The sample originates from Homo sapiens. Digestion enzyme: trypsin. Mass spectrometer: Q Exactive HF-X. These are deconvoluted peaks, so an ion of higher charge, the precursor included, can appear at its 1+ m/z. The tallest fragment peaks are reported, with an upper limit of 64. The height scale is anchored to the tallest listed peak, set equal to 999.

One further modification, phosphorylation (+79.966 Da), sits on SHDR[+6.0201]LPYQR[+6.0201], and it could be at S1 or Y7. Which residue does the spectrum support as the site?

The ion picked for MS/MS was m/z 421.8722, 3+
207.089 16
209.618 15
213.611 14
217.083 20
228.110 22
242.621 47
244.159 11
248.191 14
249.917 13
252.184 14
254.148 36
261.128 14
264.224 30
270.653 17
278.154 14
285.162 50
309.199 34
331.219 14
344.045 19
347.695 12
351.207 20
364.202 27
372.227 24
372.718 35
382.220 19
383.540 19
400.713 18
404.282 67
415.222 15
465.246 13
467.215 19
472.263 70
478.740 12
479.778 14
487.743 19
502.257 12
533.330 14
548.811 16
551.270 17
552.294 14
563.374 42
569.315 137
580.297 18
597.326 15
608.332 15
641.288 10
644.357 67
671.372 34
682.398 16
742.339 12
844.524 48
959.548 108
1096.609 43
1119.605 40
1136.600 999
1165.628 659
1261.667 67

Take y3 at 472.263, y4 at 569.315 and y7 at 959.548: this evidence fits S1 and not Y7. It is on S1, making the peptide S[+79.9663]HDR[+6.0201]LPYQR[+6.0201].

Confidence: 99%
Identified fragments:
y4: 569.315
y7: 959.548
y3: 472.263
y4 2+: 285.162
y6: 844.524
b4-H3PO4 2+: 242.621
y8: 1096.609
y2: 309.199
b2-H3PO4: 207.089
y8 2+: 548.811
y5: 682.398
b5-H3PO4: 597.326
y4-NH3: 552.294
b6-H3PO4 2+: 347.695